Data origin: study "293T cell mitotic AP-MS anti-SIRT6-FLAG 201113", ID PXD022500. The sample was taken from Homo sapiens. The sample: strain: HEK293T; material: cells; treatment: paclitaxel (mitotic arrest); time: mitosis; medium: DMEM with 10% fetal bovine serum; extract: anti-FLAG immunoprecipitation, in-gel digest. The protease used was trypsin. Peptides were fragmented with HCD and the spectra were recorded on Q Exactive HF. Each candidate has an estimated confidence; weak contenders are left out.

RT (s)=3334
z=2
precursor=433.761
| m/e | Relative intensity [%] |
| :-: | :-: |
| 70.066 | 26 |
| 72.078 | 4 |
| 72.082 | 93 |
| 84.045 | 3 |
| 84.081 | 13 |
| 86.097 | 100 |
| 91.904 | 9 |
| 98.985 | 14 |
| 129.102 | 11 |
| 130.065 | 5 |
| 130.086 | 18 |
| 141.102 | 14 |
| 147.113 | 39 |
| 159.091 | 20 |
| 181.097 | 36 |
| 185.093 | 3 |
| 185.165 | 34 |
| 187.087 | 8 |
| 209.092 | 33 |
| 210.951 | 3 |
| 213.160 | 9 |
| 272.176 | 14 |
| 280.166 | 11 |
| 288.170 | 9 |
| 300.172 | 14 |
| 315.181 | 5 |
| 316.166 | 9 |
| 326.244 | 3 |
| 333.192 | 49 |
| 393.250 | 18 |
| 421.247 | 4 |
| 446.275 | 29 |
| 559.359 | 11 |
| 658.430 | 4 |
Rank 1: (-17.03)-QPVILWK
Assignment confidence: high, 99%
Other candidates: none close
PTMs: cyclisation to pyroglutamate on the N-terminus
Calculated mass: 865.5062 Da
Matched intensity: 90%
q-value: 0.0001
Source protein: General transcription factor 3C polypeptide 4 (GTF3C4, Q9UKN8)
Position in protein: 358-364
Labelled peaks: 70.07 (imm(P)), 72.08 (imm(V)), 84.05 (a1), 84.08 (imm(K-17)), 86.10 (imm(L/I)), 129.10 (y1-18), 130.09 (y1-17), 147.11 (y1), 159.09 (imm(W)), 181.10 (a2), 185.17 (internal VI-28), 209.09 (b2), 213.16 (internal VI), 272.18 (internal LW-28), 280.17 (a3), 300.17 (internal LW), 315.18 (y2-18), 316.17 (y2-17), 326.24 (internal VIL), 333.19 (y2), 393.25 (a4), 421.25 (b4), 446.28 (y3), 559.36 (y4), 658.43 (y5)